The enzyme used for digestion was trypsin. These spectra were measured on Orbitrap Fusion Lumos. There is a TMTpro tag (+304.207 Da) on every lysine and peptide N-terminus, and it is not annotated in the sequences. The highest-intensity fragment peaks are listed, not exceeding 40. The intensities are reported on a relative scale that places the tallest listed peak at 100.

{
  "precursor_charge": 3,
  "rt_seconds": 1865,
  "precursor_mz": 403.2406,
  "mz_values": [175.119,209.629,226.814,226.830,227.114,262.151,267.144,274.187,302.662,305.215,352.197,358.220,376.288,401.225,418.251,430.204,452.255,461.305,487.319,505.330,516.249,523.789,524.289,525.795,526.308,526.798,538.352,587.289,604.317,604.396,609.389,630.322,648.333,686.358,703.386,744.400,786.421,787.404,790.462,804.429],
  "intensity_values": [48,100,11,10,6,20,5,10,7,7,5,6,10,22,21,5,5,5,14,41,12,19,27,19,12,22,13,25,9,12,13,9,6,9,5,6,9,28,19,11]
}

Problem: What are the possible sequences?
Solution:
- VTVADSRR [almost certain]

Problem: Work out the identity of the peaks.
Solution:
* 209.629 = y3 2+
* 175.119 = y1
* 505.330 = b2
* 787.404 = y7-NH3
* 587.289 = y5-NH3
* 401.225 = y3-NH3
* 418.251 = y3
* 790.462 = b5
* 487.319 = b2-H2O
* 604.396 = b3
* 516.249 = y4-NH3
* 804.429 = y7
* 376.288 = a1
* 786.421 = y7-H2O
* 686.358 = y6-NH3
* 604.317 = y5
* 305.215 = whole tag
* 302.662 = y5 2+
* 703.386 = y6
* 352.197 = y6 2+
* 267.144 = y4 2+
* 430.204 = ADSR internal

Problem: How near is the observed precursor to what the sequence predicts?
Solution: The calculated value is m/z 403.2408, and the resulting error is -0.5 ppm.

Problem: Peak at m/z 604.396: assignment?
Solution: Assignment for m/z 604.396: b3, i.e. the first 3 residues (VTV), charge 1+.

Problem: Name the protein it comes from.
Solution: Small ribosomal subunit protein bS16 (rpsP, P62227), residues 20 to 27.

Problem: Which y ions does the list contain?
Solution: y1, y3, y4, y5, y6 and y7.